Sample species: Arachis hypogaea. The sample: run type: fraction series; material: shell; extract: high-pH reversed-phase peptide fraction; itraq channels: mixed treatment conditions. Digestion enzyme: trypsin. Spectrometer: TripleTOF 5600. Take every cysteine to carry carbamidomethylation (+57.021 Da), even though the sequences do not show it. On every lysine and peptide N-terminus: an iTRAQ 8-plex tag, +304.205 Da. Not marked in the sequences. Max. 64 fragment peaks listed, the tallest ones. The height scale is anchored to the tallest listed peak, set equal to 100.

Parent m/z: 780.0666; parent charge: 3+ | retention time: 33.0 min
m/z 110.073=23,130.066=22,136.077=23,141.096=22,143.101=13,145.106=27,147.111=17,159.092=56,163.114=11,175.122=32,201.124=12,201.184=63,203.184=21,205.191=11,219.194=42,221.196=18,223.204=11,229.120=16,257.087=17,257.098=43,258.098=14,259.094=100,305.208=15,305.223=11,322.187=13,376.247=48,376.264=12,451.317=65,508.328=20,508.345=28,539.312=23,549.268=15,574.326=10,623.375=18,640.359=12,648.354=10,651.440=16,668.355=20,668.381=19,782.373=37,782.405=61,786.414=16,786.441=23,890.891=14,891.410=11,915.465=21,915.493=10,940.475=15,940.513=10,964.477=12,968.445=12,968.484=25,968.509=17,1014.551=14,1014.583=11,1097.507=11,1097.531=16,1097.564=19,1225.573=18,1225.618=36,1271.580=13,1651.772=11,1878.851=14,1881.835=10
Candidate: AYENWEQVVEYDGK
How sure: 0.99
Modifications: only the fixed ones | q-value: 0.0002 | Residues the ladder does not order: none
Explained peaks:
136.077 → immonium Y
159.092 → immonium W
376.247 → b1
451.317 → y1
508.345 → y2
539.312 → b2
623.375 → y3
640.359 → a3
668.355 → b3
782.405 → b4
786.441 → y4
915.465 → y5
968.484 → b5
1014.551 → y6
1097.531 → b6
1225.573 → b7